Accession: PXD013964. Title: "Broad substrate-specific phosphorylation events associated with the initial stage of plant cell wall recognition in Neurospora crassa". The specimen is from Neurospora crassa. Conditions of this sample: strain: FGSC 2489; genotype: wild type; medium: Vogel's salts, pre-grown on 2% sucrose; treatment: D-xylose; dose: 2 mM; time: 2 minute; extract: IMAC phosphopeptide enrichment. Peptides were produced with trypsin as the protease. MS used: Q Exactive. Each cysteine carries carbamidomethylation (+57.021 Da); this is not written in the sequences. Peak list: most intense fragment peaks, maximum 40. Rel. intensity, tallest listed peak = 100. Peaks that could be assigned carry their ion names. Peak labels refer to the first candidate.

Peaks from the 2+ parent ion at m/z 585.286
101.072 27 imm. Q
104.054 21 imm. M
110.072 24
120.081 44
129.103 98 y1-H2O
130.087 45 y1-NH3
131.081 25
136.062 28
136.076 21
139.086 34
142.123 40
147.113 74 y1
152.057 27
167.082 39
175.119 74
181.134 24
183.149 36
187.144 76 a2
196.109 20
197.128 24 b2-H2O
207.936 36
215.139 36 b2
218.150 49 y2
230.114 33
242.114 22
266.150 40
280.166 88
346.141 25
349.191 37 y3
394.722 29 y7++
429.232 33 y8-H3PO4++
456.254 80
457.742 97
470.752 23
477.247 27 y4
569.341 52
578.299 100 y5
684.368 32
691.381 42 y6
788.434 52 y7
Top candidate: ITS[Phospho]PLTQMAK (0.98)
PTMs: phosphorylation on S3; Formula: C47H85N12O18PS; Theoretical neutral mass: 1168.5563 Da; Intensity explained: 44%; Protein: Protein-tyrosine phosphatase 2 (NCU02257, Q7S5A7); Residues: 354-363; Species: Neurospora crassa; Neutral mass: 1168.557 Da; Stretches of unproven order: I1-T2